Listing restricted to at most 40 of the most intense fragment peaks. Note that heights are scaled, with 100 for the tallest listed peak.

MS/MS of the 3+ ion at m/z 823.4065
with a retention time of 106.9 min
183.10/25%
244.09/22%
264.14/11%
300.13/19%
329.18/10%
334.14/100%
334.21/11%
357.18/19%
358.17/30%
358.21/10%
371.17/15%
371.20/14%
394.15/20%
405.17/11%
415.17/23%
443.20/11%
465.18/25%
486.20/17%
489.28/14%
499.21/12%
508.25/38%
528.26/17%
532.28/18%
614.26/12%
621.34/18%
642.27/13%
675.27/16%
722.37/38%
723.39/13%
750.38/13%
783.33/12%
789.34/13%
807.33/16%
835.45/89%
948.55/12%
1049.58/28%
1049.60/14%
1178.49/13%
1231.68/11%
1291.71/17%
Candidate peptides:
1) AFDMVQDPMAALETLLTLGFER (90%)
Modified residues: none | Chemical formula: C110H174N26O34S2 | Monoisotopic mass: 2467.2127 Da | Error: -6.1 ppm | Share of listed intensity explained: 45% | Bonds covered: 9 of 21 | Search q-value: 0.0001 | From protein: Copper homeostasis protein cutC homolog (Cutc, D4A6T5) | Residues: 146-167 | Precursor neutral mass: 2467.198 Da
Labelled peaks: 334.14 (b3); 835.45 (y7); 508.25 (y4); 465.18 (b4); 415.17 (int. DPMA); 621.34 (y5); 1291.71 (y11); 807.33 (b7); 371.17 (int. PMAA); 1049.60 (y9); 789.34 (b7-H2O); 948.55 (y8)

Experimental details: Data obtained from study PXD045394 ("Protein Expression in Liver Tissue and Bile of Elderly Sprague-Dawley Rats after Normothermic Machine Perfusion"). Sampled organism(s): Rattus norvegicus. Experimental condition: strain: Sprague-Dawley; material: liver tissue. The proteins underwent trypsin digestion. Spectra from impact II.